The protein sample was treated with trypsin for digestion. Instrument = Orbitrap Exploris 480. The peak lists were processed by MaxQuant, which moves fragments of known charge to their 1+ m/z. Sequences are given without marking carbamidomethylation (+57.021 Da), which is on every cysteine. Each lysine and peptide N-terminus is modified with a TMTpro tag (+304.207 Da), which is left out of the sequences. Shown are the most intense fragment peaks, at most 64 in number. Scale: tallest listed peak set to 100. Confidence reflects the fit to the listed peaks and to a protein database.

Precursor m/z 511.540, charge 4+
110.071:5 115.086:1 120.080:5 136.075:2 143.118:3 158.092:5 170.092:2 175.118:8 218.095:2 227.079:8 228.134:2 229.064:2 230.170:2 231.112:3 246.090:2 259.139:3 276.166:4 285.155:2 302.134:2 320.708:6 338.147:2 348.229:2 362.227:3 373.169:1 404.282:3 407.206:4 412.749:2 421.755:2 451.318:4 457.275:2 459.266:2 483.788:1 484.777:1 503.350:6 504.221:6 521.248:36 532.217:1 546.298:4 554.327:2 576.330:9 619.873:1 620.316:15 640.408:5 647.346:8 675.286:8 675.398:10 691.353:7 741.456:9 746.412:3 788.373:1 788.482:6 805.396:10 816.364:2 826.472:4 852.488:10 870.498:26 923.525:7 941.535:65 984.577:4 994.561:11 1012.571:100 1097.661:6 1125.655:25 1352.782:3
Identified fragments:
- 1012.571: b7+
- 941.535: b6+
- 521.248: y4+
- 870.498: b5+
- 1125.655: b8+
- 620.316: y5+
- 994.561: b7-H2O+
- 852.488: b5-H2O+
- 805.396: y7+
- 741.456: b4+
- 175.118: y1+
- 923.525: b6-H2O+
- 691.353: y6+
- 503.350: b2+
- 1097.661: a8+
- 320.708: b3++
- 504.221: y4-NH3+
- 640.408: b3+
- 110.071: immonium H
- 158.092: y1-NH3+
- 407.206: y3+
- 984.577: a7+
- 276.166: y2+
- 259.139: y2-NH3+
- 1352.782: b10+
- 404.282: b1+
- 362.227: b4-H2O++
- 246.090: internal-NM
- 302.134: internal-TEA
- 228.134: internal-IN
- 554.327: b8-H2O++
- 285.155: internal-NAV
- 218.095: internal-NM-CO
- 373.169: internal-TEAA
- 619.873: b9++
- 788.373: y7-NH3+
Call: VVHTEAALINAVNMTR
Conf.: 99%
Chemical formula: C82[13C]7H152N24[15N]2O26S; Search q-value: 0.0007; Observed mass: 2042.131 Da